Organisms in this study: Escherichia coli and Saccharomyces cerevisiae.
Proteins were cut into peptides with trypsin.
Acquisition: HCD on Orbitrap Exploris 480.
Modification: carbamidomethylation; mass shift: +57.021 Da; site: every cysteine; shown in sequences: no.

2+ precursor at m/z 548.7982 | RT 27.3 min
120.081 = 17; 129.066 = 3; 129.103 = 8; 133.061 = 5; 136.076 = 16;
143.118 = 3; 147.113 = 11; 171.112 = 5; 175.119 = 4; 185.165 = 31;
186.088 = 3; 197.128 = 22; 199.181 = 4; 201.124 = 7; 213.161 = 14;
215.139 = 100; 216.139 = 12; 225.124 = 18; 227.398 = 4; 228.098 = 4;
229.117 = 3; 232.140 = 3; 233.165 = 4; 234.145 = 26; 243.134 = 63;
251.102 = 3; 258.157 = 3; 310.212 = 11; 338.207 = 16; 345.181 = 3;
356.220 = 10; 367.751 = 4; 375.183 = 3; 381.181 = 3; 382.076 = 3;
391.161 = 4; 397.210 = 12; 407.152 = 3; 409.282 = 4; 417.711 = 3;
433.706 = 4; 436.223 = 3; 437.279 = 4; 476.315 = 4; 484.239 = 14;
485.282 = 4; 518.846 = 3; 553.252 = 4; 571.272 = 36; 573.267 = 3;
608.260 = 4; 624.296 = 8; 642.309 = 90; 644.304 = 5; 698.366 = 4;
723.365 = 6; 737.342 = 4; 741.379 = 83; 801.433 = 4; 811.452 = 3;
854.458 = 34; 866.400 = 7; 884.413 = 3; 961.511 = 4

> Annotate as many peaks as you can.
y1-H2O = 129.103 | immonium Y = 136.076 | int. VA-CO = 143.118 | y1 = 147.113 | int. VA = 171.112 | int. IV-CO = 185.165 | int. IV = 213.161 | a2 = 215.139 | b2-H2O = 225.124 | y2 = 234.145 | b2 = 243.134 | int. SY = 251.102 | b3-H2O = 338.207 | b3 = 356.220 | y3 = 397.210 | b4-H2O = 437.279 | y4 = 484.239 | y5 = 571.272 | y6-H2O = 624.296 | y6 = 642.309 | y7-H2O = 723.365 | y7 = 741.379 | y8 = 854.458

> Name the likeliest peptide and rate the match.
ELIVASSYSK
Confidence: very high